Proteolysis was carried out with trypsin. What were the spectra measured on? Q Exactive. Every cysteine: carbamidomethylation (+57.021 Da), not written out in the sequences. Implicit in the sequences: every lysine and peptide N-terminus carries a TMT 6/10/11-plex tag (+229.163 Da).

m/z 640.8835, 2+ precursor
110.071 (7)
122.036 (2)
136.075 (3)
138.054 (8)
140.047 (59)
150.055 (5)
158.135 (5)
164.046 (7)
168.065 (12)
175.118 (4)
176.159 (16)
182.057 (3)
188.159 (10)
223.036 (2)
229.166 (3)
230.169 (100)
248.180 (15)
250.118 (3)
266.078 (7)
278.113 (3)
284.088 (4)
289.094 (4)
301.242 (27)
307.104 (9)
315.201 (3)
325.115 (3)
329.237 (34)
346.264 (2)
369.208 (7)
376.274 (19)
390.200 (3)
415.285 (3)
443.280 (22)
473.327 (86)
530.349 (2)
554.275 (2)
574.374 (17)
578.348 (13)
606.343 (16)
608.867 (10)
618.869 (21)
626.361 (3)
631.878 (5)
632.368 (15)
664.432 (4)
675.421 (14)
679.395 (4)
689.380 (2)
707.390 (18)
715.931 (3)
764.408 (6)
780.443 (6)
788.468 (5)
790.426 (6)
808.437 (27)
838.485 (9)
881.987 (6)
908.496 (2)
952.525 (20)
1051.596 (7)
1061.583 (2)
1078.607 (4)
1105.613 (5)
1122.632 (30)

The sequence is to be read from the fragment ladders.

Precursor m/z 640.8835 at 2+ works out to 1279.752 Da neutral mass.

For the y series, read from the C-terminus and start from water plus a proton (19.018):
y1 376.274: +357.256 = K(+229.16)
y2 473.327: +97.053 = P
y3 574.374: +101.047 = T
y4 675.421: +101.047 = T
y5 838.485: +163.064 = Y
y6 952.525: +114.040 = N
What remains between the final y ion and the whole peptide (MH+)? 328.23 = V with the terminal +229.16

We read the b series from the N-terminus, starting from a proton (1.007):
b1 329.237: +328.230 = V with the terminal +229.16
b2 443.280: +114.043 = N
b3 606.343: +163.063 = Y
b4 707.390: +101.047 = T
b5 808.437: +101.047 = T
Delta mass, final b ion to full peptide (MH+ minus water): 454.31 = tentatively K(+229.16) + P, order unknown

matched_peptide = VNYTTPK; calculated_mass = 1279.754 Da.

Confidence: 99%
Ion assignments:
m/z 376.274: y1
m/z 473.327: y2
m/z 574.374: y3
m/z 675.421: y4
m/z 838.485: y5
m/z 952.525: y6
m/z 329.237: b1
m/z 443.280: b2
m/z 606.343: b3
m/z 707.390: b4
m/z 808.437: b5
m/z 689.380: b4-H2O
m/z 790.426: b5-H2O
m/z 301.242: a1
m/z 415.285: a2
m/z 578.348: a3
m/z 679.395: a4
m/z 780.443: a5
m/z 631.878: precursor-H2O++
m/z 632.368: precursor-NH3++
m/z 250.118: NY-CO internal
m/z 278.113: NY internal
m/z 136.075: immonium Y
m/z 230.169: tag ion